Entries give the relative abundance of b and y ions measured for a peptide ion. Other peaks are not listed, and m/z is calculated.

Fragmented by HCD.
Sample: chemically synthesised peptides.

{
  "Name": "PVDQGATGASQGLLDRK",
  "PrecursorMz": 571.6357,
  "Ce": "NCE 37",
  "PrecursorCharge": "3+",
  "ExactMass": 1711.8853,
  "ms2": [[147.113, 167, "y1"], [197.128, 250, "b2"], [266.166, 37, "y4 2+"], [303.214, 500, "y2"], [312.155, 342, "b3"], [322.708, 22, "y5 2+"], [351.219, 88, "y6 2+"], [415.248, 22, "y7 2+"], [418.241, 248, "y3"], [440.214, 142, "b4"], [458.764, 118, "y8 2+"], [497.235, 134, "b5"], [522.793, 71, "y10 2+"], [531.325, 528, "y4"], [568.273, 119, "b6"], [608.836, 22, "y12 2+"], [637.347, 78, "y13 2+"], [644.409, 203, "y5"], [669.320, 49, "b7"], [701.430, 999, "y6"], [726.342, 153, "b8"], [758.889, 116, "y15 2+"], [797.379, 78, "b9"], [808.424, 45, "y16 2+"], [829.489, 196, "y7"], [884.411, 21, "b10"], [916.521, 334, "y8"], [987.558, 94, "y9"], [1044.580, 209, "y10"], [1145.627, 166, "y11"], [1216.664, 28, "y12"], [1273.686, 106, "y13"]]
}

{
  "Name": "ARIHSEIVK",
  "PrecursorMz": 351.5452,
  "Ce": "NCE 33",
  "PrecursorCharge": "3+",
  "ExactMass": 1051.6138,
  "ms2": [[147.113, 999, "y1"], [228.146, 342, "b2"], [239.648, 395, "b4 2+"], [246.181, 772, "y2"], [283.164, 435, "b5 2+"], [341.230, 93, "b3"], [347.685, 624, "b6 2+"], [356.703, 50, "y6 2+"], [359.265, 559, "y3"], [404.227, 66, "b7 2+"], [478.288, 423, "b4"], [488.308, 23, "y4"], [565.320, 102, "b5"], [575.340, 55, "y5"], [694.363, 792, "b6"], [807.447, 67, "b7"]]
}

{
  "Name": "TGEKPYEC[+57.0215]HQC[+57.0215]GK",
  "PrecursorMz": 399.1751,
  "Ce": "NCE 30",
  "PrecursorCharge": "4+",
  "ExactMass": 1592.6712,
  "ms2": [[147.113, 56, "y1"], [159.076, 189, "b2"], [204.134, 94, "y2"], [364.165, 146, "y3"], [393.495, 71, "y9 3+"], [395.160, 120, "y6 2+"], [436.194, 61, "y10 3+"], [492.223, 121, "y4"], [498.215, 178, "y12 3+"], [541.213, 225, "y8 2+"], [589.740, 999, "y9 2+"], [629.282, 106, "y5"], [653.787, 209, "y10 2+"], [789.313, 88, "y6"], [918.356, 109, "y7"], [1081.419, 86, "y8"]]
}

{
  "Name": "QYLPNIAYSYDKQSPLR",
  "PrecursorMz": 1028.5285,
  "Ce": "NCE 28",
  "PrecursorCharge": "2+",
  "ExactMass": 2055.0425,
  "ms2": [[175.119, 14, "y1"], [292.129, 259, "b2"], [385.256, 41, "y3"], [405.213, 292, "b3"], [472.288, 56, "y4"], [600.346, 37, "y5"], [616.309, 14, "b5"], [628.817, 13, "y10 2+"], [720.878, 36, "y12 2+"], [728.441, 124, "y6"], [729.393, 50, "b6"], [826.426, 999, "y14 2+"], [843.468, 43, "y7"], [882.968, 310, "y15 2+"], [963.493, 13, "b8"], [964.499, 42, "y16 2+"], [1006.532, 46, "y8"], [1093.564, 163, "y9"], [1256.627, 153, "y10"], [1327.664, 240, "y11"], [1440.748, 29, "y12"], [1651.844, 202, "y14"]]
}

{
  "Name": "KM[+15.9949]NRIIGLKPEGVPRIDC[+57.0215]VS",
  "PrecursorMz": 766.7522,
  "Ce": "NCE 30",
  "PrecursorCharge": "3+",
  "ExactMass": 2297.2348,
  "ms2": [[106.050, 63, "y1"], [205.118, 37, "y2"], [386.729, 43, "b6 2+"], [415.239, 87, "b7 2+"], [471.781, 171, "b8 2+"], [535.829, 645, "b9 2+"], [546.282, 44, "b4"], [584.355, 154, "b10 2+"], [614.803, 539, "y11 2+"], [648.876, 74, "b11 2+"], [677.387, 62, "b12 2+"], [678.851, 256, "y12 2+"], [726.921, 73, "b13 2+"], [749.361, 39, "y6"], [772.450, 88, "b6"], [829.471, 76, "b7"], [846.414, 571, "y7"], [942.555, 361, "b8"], [945.482, 69, "y8"], [967.554, 56, "b17 2+"], [1002.504, 407, "y9"], [1070.650, 379, "b9"], [1085.577, 44, "y19 2+"], [1131.546, 217, "y10"], [1228.599, 999, "y11"]]
}

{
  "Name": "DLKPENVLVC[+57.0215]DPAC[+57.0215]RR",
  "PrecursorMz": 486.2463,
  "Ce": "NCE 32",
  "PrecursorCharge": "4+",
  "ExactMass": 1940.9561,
  "ms2": [[175.119, 190, "y1"], [229.118, 53, "b2"], [246.129, 24, "y3 2+"], [330.174, 999, "y5 2+"], [349.179, 33, "b6 2+"], [357.213, 20, "b3"], [387.687, 17, "y6 2+"], [398.714, 13, "b7 2+"], [467.703, 285, "y7 2+"], [517.237, 755, "y8 2+"], [529.257, 15, "y13 3+"], [571.956, 44, "y14 3+"], [573.779, 592, "y9 2+"], [583.309, 62, "b5"], [623.313, 62, "y10 2+"], [642.319, 100, "b11 2+"], [659.341, 50, "y5"], [680.335, 117, "y11 2+"], [697.352, 286, "b6"], [793.382, 40, "y13 2+"], [796.420, 146, "b7"], [909.504, 17, "b8"]]
}

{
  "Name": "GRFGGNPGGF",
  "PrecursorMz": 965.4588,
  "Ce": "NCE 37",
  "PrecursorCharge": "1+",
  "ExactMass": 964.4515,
  "ms2": [[214.130, 183, "b2"], [223.108, 80, "y2"], [280.129, 58, "y3"], [361.198, 45, "b3"], [377.182, 999, "y4"], [475.241, 90, "b5"], [589.284, 281, "b6"]]
}